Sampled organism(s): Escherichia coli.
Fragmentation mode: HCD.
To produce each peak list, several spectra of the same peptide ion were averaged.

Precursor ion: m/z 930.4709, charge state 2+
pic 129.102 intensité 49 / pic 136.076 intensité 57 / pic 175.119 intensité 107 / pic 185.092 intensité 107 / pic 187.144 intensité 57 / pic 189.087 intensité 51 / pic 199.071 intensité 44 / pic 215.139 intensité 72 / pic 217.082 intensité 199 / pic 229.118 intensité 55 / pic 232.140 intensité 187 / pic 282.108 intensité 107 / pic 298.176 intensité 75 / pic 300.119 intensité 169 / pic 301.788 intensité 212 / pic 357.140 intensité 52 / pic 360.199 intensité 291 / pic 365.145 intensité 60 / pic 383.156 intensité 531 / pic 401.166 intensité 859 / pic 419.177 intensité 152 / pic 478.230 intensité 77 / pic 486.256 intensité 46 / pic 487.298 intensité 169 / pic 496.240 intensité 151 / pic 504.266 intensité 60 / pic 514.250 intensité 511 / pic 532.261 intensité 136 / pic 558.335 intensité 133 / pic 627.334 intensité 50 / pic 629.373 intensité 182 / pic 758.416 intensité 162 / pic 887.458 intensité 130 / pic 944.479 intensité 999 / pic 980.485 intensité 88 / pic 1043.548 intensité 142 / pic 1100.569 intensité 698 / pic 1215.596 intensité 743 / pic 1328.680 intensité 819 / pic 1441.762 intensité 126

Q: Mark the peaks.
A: y1 +R = 175.119 | y2 +G = 232.140 | y3 +Q = 360.199 | y4 +I[Methyl] = 487.298 | y5 +A = 558.335 | y6 +A = 629.373 | y7 +E = 758.416 | y8 +E = 887.458 | y9 +G = 944.479 | y10 +V = 1043.548 | y11 +G = 1100.569 | y12 +D = 1215.596 | y13 +I = 1328.680 | y14 +I = 1441.762 | b2 +DT = 217.082 | b4 +TT = 419.177 | b5 +I = 532.261 | b2-H2O = 199.071 | b3-H2O = 300.119 | b4-H2O = 401.166 | b5-H2O = 514.250 | b6-H2O = 627.334 | a2 = 189.087 | a5 = 504.266 | TI-CO internal = 187.144 | TI internal = 215.139 | ID internal = 229.118

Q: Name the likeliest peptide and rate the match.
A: DTTTIIDGVGEEAAI[Methyl]QGR
Estimated confidence: confident

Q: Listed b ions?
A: b2, b4 and b5.

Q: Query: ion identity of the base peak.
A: Peak m/z 944.479 -> y9: the last 9 residues (GEEAAIQGR), charge 1+.

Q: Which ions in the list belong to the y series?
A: y1, y2, y3, y4, y5, y6, y7, y8, y9, y10, y11, y12, y13 and y14.

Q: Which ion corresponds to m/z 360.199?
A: m/z 360.199 = y3; the last 3 residues (QGR), charge 1+.